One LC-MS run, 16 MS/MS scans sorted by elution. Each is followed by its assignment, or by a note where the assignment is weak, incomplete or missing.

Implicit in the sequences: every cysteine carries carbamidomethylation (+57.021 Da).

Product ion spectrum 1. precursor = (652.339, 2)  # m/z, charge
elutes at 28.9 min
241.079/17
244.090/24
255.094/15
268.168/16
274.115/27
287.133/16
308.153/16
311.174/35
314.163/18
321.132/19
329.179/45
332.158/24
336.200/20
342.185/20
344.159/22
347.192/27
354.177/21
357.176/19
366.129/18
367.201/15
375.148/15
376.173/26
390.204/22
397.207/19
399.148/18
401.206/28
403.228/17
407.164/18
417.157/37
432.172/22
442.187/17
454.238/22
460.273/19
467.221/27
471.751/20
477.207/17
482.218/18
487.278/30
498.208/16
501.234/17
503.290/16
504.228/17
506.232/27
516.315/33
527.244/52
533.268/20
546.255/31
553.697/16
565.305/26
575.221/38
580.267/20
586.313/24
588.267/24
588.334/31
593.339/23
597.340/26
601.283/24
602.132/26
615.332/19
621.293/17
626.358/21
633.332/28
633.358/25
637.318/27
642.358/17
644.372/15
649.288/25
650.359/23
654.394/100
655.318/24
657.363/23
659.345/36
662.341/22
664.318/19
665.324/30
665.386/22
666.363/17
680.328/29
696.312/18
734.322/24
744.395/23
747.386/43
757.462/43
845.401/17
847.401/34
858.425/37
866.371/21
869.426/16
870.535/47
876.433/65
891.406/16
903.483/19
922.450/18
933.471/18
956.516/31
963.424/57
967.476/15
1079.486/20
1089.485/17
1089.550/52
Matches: {"LTNVESEALEAK": "high, 90%"}
Formula: C55H94N14O22
Assigned peaks: b3-H2O at 311.174, b3 at 329.179, y3 at 347.192, y4 at 460.273, y6-H2O at 642.358, y7 at 747.386, y8-H2O at 858.425, y8 at 876.433, y10 at 1089.550

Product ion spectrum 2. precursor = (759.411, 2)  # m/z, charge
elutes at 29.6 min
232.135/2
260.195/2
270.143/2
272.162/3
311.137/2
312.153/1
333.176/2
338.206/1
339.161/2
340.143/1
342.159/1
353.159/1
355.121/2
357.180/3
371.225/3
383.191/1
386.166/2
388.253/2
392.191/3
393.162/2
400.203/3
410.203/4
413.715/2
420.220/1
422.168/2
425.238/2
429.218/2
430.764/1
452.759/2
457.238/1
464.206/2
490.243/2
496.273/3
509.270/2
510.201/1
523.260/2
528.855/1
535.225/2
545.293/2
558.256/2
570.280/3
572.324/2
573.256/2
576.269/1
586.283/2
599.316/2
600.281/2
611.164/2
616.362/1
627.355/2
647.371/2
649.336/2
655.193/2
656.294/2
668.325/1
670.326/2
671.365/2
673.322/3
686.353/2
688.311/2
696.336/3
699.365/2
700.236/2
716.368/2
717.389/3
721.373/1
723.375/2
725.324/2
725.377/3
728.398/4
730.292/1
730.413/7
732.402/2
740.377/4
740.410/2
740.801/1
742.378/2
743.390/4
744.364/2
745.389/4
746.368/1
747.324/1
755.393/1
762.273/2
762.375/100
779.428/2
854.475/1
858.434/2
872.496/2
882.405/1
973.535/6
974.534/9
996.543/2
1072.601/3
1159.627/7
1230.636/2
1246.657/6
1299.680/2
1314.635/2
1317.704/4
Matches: {"TVASSVTQQEVQLK": "high, 90%"}
Formula: C64H112N18O24
Assigned peaks: y2 at 260.195, b3 at 272.162, y3-NH3 at 371.225, y3 at 388.253, b6 at 545.293, y5 at 616.362, y7-H2O at 854.475, y7 at 872.496, y8 at 973.535, y9 at 1072.601, y10 at 1159.627, y11 at 1246.657, y12-H2O at 1299.680, y12 at 1317.704

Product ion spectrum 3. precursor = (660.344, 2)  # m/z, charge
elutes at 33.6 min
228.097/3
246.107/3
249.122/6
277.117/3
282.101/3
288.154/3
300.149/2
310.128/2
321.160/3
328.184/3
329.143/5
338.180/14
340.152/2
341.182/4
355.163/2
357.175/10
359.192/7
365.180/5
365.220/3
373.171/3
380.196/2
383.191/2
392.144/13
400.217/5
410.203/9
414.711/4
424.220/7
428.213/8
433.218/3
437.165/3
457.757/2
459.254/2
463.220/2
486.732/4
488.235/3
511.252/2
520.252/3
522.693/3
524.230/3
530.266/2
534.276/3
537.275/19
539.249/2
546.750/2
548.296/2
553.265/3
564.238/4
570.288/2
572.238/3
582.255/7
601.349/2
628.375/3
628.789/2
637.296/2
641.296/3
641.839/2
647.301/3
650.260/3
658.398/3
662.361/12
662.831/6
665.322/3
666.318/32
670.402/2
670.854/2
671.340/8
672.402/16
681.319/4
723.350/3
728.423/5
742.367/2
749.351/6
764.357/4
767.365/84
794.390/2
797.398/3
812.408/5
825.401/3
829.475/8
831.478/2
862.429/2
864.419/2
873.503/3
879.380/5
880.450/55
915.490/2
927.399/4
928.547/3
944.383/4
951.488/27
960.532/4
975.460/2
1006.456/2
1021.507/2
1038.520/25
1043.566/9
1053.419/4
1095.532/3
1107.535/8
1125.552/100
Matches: {"FEDVTGPNTVIK": "high, 90%"}
Formula: C59H94N14O20
Assigned peaks: a2 at 249.122, b2 at 277.117, b3 at 392.144, y7 at 728.423, y8 at 829.475, y9 at 928.547, y10 at 1043.566

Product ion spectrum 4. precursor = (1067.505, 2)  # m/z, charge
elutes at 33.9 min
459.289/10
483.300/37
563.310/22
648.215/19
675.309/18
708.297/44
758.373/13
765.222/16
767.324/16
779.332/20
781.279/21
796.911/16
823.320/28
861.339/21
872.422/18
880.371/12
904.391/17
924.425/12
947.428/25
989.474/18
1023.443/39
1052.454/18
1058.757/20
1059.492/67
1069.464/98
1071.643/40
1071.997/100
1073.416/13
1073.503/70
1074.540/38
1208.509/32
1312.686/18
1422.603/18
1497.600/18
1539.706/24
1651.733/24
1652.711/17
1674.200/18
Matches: {"IQQILDSQNASIDADM(+15.99)NNK": "high, 90%"}
Formula: C86H144N26O35S
Assigned peaks: b4 at 483.300, y6 at 708.297, y7 at 823.320, y9 at 1023.443, y11 at 1208.509, y15 at 1651.733

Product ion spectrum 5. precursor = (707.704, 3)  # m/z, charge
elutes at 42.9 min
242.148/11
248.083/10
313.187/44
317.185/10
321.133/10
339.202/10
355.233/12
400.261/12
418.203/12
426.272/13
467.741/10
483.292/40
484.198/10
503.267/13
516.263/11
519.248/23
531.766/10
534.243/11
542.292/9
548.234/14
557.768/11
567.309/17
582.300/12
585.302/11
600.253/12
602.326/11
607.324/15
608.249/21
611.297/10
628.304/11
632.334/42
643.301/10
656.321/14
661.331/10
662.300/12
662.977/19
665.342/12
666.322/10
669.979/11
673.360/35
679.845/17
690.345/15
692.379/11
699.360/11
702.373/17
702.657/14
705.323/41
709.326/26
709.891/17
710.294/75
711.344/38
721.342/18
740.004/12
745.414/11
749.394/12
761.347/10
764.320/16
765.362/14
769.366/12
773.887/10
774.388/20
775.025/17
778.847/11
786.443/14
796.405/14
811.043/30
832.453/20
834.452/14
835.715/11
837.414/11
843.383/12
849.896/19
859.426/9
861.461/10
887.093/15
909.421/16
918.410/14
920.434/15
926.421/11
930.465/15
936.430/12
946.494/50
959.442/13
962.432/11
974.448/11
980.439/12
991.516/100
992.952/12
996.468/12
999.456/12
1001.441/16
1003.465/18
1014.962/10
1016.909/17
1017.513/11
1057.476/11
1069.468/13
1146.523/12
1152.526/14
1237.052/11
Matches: {"AEAQILHANNLNSLLTNER": "high, 90%"}
Formula: C89H149N29O31
Assigned peaks: y3 at 418.203, y4 at 519.248, b10++ at 531.766, y5 at 632.334, y12++ at 679.845, y6 at 745.414, y14-NH3++ at 796.405, y7 at 832.453, b8 at 834.452, y15++ at 861.461, b9-H2O at 930.465, y8 at 946.494

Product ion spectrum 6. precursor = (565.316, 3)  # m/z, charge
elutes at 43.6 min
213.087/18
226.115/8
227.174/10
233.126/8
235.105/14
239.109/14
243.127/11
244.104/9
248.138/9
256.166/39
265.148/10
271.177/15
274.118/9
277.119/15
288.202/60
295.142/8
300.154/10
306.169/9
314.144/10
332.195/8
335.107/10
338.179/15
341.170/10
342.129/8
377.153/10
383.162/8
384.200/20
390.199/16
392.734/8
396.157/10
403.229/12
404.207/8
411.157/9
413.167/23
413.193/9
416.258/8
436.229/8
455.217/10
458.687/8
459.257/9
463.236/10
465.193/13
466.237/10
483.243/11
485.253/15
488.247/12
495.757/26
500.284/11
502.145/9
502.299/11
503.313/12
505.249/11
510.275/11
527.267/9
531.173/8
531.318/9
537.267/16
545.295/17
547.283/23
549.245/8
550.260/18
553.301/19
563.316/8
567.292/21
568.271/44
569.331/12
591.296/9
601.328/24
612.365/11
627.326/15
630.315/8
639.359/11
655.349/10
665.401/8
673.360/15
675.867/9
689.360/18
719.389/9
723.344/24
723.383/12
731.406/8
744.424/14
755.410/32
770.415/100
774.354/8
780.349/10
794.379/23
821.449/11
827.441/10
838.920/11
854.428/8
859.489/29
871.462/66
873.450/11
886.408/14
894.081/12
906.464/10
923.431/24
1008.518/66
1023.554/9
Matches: {"ALAALFVHTPAGELQR": "very high, 99%"}
Formula: C77H124N22O21
Assigned peaks: b3 at 256.166, internal GEL at 300.154, internal ALF at 332.195, internal VHT at 338.179, internal FVH at 384.200, y3 at 416.258, y8++ at 436.229, internal FVHT at 485.253, y9-H2O++ at 495.757, y4 at 545.295, y6-H2O at 655.349, y6 at 673.360, y12-NH3++ at 675.867, y14++ at 755.410, y7 at 770.415, y8-NH3 at 854.428, y8 at 871.462, y9 at 1008.518

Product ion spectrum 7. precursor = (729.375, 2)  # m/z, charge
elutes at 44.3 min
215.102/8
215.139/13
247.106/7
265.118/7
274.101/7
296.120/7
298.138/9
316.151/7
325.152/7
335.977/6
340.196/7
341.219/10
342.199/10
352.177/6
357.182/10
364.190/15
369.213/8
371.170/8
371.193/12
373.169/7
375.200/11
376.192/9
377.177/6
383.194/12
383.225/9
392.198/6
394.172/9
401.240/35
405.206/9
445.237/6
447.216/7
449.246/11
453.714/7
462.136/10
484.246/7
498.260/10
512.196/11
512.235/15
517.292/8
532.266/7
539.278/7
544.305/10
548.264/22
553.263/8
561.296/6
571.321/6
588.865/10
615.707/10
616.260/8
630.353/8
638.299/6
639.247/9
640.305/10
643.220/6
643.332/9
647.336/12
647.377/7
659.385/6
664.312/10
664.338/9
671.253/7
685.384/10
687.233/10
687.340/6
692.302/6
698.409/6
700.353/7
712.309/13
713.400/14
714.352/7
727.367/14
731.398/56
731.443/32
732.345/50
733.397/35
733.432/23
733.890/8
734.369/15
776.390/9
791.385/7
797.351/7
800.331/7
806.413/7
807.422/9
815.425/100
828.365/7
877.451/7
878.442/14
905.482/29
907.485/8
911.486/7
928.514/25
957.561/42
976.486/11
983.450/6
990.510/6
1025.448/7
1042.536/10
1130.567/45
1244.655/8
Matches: {"DVISDLPAVANSEK": "high, 90%"}
Formula: C62H104N16O24
Assigned peaks: b2 at 215.102, b5-H2O at 512.235, y5 at 548.264, b6 at 643.332, y6 at 647.336, y7-H2O at 700.353, y8 at 815.425, y9-NH3 at 911.486, y9 at 928.514, y11 at 1130.567

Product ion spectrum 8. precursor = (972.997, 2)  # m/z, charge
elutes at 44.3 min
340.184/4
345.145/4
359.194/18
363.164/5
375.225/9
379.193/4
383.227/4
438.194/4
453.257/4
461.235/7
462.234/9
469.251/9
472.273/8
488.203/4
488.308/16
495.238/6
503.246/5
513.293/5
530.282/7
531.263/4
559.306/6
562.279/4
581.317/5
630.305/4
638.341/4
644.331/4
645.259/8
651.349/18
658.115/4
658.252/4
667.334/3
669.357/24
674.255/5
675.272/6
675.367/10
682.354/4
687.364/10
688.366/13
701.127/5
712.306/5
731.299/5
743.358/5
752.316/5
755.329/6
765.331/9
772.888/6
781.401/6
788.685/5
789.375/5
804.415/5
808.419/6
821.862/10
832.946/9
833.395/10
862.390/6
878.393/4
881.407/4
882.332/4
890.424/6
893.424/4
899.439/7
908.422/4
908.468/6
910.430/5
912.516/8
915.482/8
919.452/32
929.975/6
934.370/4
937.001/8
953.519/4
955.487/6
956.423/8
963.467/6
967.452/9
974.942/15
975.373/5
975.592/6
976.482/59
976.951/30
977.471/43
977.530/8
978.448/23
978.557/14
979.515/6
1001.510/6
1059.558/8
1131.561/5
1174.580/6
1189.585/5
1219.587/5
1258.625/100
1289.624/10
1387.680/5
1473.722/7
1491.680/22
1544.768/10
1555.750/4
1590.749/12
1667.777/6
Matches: {"LSSIASQPELPSTFQPDK": "high, 90%"}
Formula: C86H137N21O30
Assigned peaks: internal PEL at 340.184, y3 at 359.194, b4-H2O at 383.227, b5 at 472.273, b6 at 559.306, b7-H2O at 669.357, b7 at 687.364, y14++ at 772.888, y8 at 919.452, y11 at 1258.625, y13 at 1473.722, y14 at 1544.768

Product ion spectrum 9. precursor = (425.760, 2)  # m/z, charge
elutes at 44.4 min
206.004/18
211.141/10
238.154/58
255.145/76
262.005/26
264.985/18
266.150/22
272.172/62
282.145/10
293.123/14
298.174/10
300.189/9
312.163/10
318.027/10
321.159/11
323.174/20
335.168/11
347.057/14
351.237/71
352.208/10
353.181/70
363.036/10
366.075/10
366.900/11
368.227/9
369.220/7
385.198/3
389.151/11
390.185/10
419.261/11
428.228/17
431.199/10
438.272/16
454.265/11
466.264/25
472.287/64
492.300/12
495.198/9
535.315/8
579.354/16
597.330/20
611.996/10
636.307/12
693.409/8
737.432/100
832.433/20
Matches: {"ASIPLPPR": "moderate, 80%", "other": "very low, 20%"}
Assigned peaks: y2-NH3 at 255.145, y2 at 272.172, b4 at 369.220, b6 at 579.354

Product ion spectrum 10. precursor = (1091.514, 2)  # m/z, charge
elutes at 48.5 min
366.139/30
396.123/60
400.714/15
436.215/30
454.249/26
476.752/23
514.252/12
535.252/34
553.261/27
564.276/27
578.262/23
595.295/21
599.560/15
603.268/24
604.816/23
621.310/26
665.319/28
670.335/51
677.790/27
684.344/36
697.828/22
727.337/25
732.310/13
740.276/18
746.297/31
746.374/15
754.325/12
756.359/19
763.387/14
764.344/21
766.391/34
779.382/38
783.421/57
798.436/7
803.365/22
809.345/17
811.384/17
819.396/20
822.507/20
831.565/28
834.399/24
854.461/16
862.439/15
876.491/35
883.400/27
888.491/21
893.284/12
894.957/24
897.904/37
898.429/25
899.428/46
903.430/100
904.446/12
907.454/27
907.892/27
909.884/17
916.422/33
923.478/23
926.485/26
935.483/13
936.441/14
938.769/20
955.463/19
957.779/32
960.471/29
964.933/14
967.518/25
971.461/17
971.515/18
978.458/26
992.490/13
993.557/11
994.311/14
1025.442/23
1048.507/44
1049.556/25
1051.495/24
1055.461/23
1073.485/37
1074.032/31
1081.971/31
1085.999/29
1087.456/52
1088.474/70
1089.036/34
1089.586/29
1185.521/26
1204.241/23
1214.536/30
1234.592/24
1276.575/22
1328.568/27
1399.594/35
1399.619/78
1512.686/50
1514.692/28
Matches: {"ELGDVGVIADANESFTQSSSR": "high, 90%"}
Formula: C90H144N26O37
Assigned peaks: y4 at 436.215, b5 at 514.252, b6-H2O at 553.261, y5 at 564.276, y6 at 665.319, b7 at 670.335, b8 at 783.421, b9 at 854.461, y8 at 899.428, y12 at 1328.568, y13 at 1399.619, y14 at 1512.686

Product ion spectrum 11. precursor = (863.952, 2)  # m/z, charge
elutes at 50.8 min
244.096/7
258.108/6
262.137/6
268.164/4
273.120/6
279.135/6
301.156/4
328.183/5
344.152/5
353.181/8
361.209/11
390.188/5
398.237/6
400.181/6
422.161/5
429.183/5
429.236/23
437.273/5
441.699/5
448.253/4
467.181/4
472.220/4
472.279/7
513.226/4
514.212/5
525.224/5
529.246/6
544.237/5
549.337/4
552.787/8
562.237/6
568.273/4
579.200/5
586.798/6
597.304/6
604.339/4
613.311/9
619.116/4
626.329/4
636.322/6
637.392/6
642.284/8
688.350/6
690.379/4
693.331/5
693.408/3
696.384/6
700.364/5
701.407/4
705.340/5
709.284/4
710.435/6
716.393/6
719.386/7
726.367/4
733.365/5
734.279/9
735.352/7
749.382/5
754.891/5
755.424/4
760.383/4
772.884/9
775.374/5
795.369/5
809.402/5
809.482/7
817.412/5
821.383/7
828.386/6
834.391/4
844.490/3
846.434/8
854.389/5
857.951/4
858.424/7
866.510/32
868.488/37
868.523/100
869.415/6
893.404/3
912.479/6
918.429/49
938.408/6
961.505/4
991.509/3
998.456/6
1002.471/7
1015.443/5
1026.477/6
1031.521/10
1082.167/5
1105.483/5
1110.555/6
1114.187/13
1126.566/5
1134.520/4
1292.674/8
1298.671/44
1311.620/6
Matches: {"VIDTPGLLPSWSDQAK": "high, 90%"}
Formula: C78H123N19O25
Assigned peaks: b3 at 328.183, b4 at 429.236, b7 at 696.384, y13++ at 700.364, b8 at 809.482, y7 at 821.383, y8 at 918.429, y9 at 1031.521, y12 at 1298.671

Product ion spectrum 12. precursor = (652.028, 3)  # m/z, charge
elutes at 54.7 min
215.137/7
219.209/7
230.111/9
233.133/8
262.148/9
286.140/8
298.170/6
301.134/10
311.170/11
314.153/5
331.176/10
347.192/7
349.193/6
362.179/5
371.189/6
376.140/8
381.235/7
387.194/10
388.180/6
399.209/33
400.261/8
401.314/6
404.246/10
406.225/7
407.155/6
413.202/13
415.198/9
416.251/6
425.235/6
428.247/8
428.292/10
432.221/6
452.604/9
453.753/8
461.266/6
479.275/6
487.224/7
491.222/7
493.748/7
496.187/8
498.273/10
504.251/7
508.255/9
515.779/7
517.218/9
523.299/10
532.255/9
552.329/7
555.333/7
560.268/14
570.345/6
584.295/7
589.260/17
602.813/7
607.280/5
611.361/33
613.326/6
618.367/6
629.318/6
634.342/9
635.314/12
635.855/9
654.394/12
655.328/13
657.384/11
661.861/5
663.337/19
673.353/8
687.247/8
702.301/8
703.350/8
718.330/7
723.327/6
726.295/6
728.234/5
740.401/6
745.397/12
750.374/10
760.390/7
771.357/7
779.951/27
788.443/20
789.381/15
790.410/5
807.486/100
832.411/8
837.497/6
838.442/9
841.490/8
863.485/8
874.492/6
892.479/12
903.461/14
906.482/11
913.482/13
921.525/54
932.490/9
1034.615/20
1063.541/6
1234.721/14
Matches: {"AASFTEISLLNPVLVHSR": "very high, 99%"}
Formula: C88H144N24O26
Assigned peaks: b3 at 230.111, y2 at 262.148, internal NPV at 311.170, y3 at 399.209, y7++ at 404.246, internal SLLN at 428.247, y8++ at 461.266, y4 at 498.273, b6-H2O at 589.260, b6 at 607.280, y5 at 611.361, b8-H2O at 789.381, y7 at 807.486, b16-NH3++ at 838.442, y8 at 921.525, y9 at 1034.615, y11 at 1234.721

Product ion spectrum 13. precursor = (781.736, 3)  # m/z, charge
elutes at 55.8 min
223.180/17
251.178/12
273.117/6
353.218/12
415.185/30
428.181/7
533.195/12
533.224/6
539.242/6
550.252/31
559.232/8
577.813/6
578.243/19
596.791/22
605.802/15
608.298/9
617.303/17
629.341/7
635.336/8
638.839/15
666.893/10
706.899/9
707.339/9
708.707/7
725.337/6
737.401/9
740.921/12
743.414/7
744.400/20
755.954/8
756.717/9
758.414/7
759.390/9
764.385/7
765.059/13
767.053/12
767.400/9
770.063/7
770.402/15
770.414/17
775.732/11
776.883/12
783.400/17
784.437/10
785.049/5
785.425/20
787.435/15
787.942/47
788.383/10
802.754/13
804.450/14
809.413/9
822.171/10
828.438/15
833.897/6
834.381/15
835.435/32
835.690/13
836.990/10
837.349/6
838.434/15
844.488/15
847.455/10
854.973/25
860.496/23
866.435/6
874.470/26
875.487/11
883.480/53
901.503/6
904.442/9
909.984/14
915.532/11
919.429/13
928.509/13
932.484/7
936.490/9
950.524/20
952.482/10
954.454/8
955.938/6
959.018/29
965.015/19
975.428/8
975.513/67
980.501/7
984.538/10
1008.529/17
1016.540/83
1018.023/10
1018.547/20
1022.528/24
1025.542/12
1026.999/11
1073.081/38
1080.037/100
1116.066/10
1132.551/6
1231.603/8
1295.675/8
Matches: {"LADDYGTQFITTTFRPELVR": "high, 90%"}
Formula: C106H163N27O33
Assigned peaks: b4 at 415.185, a5 at 550.252, b5 at 578.243, y11++ at 666.893, p-H2O+++ at 775.732, y13++ at 804.450, y14++ at 854.973, y15-H2O++ at 874.470, y15++ at 883.480, y16++ at 965.015, y17++ at 1022.528, b18-NH3++ at 1026.999, y18++ at 1080.037

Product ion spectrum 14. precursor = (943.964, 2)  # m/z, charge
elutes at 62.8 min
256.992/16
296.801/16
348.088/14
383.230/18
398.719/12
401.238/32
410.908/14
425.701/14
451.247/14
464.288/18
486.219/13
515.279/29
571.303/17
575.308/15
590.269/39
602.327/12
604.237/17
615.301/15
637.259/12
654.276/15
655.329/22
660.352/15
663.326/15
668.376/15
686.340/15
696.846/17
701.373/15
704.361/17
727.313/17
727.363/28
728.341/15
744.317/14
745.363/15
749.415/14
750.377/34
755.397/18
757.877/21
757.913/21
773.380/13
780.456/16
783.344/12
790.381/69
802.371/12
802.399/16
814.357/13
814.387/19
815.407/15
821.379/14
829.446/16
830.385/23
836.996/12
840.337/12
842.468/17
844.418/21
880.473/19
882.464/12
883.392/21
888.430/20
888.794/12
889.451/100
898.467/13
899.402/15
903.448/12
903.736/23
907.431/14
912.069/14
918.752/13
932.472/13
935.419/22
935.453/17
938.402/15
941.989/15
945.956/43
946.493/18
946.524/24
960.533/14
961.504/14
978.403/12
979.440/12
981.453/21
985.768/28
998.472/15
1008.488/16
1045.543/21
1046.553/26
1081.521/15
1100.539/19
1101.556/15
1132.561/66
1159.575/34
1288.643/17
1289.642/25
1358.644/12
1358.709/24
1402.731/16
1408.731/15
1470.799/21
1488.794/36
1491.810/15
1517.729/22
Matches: {"GLAEDIENGVVSIDWNR": "very high, 99%"}
Formula: C81H127N23O29
Assigned peaks: b5 at 486.219, y4 at 590.269, y12++ at 701.373, b7 at 728.341, y6 at 790.381, y14-H2O++ at 814.387, y7 at 889.451, b9 at 899.402, p-NH3++ at 935.453, b10-NH3 at 981.453, b10 at 998.472, y9 at 1045.543, y9 isotope at 1046.553, y10 at 1159.575, y11 at 1288.643, y11 isotope at 1289.642

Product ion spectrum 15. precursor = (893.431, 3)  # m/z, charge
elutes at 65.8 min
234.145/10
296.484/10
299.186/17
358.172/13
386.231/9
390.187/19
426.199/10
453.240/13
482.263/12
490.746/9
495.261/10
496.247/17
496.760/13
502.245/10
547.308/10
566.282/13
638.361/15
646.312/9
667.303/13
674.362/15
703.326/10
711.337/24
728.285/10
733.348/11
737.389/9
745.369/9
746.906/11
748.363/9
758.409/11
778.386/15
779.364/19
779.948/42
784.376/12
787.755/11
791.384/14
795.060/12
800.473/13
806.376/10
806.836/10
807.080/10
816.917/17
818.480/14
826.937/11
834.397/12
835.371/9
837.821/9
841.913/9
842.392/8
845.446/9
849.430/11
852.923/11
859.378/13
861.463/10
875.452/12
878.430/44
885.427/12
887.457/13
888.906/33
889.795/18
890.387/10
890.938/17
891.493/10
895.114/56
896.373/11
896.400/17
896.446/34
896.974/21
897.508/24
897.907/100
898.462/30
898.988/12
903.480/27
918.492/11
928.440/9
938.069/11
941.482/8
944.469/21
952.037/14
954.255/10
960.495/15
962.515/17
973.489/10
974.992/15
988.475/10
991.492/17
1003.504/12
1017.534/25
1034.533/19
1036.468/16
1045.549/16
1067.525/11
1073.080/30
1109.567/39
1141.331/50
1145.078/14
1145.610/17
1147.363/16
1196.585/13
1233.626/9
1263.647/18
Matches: {"FSTAFGQIQSYDTSIEDLQAEISK": "low, 60%", "other": "low, 40%"}
Assigned peaks: y2 at 234.145, y5 at 547.308, y8 at 903.480, b10 at 1067.525, y10 at 1145.610

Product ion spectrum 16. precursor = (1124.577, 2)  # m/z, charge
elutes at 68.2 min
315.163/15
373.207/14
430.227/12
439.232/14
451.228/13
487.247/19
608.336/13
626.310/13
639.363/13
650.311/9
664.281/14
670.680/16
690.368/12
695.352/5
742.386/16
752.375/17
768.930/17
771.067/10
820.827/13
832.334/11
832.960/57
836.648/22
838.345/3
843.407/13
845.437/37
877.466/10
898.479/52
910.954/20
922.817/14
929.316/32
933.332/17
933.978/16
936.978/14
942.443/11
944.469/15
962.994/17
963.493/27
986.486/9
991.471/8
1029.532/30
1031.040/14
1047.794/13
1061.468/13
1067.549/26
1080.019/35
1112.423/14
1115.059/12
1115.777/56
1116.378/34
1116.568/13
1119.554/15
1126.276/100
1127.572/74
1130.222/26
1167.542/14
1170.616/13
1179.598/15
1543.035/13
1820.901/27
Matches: {"SLNLPNNPLDDIVDQLGGPEK": "high, 90%"}
Formula: C97H158N26O35
Assigned peaks: b3 at 315.163, y3 at 373.207, y4 at 430.227, y5 at 487.247, y8 at 843.407, y17++ at 910.954, y11 at 1170.616, y17 at 1820.901

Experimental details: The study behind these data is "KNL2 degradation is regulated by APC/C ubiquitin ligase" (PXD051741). The sample originates from Arabidopsis thaliana. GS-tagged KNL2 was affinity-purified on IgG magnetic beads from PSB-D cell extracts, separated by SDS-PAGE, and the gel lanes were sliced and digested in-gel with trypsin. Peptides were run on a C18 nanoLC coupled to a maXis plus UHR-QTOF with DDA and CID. Proteins were subjected to digestion with trypsin. Spectrometer: maXis.